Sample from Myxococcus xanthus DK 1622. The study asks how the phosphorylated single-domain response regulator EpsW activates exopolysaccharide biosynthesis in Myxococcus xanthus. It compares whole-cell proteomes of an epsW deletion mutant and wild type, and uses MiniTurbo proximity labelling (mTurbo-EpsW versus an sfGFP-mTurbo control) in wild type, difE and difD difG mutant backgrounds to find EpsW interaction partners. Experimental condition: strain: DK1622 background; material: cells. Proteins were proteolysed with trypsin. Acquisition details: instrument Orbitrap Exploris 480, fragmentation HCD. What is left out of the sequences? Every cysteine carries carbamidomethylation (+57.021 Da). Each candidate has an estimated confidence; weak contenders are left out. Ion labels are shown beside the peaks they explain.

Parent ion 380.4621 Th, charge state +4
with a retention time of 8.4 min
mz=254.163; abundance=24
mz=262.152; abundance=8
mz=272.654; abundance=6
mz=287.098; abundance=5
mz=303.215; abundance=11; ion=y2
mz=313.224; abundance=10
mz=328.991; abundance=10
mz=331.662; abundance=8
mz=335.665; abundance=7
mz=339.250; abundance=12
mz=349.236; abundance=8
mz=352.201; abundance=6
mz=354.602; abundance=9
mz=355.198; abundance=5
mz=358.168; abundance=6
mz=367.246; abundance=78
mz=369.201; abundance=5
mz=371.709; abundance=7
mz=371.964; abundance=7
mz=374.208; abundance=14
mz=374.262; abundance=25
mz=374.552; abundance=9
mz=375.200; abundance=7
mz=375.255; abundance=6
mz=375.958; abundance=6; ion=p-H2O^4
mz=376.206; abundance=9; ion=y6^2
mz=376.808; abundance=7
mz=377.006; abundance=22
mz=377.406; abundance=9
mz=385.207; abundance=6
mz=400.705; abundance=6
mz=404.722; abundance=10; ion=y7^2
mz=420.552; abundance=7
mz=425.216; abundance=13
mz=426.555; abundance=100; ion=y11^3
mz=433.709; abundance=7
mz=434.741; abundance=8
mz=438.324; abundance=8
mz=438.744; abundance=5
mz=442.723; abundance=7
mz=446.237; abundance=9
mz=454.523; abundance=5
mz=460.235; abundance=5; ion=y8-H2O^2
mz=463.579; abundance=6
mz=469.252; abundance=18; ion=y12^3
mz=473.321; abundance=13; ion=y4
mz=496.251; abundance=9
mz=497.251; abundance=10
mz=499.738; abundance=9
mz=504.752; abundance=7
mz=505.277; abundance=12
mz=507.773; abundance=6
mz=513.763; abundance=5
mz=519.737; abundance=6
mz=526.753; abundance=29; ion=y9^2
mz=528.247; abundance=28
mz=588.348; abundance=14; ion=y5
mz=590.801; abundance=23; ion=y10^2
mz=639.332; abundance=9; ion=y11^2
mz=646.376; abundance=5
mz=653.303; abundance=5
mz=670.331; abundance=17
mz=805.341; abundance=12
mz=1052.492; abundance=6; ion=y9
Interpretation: LKPKDEGYDVAKR
ID confidence: 99%
Modifications: none
Molecular formula: C67H111N19O21
Calculated monoisotopic mass: 1517.8202 Da
Mass error: -0.6 ppm
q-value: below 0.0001
Neutral mass: 1517.819 Da
Stretches of unproven order: D5-E6, V10-A11, K12-R13
Probable co-eluting peptide: RPLVGNNVSHANNK, charge 4, m/z 380.71; its peaks: b2 254.163, b3 367.246, y3 375.200, y4 446.237, y6 670.331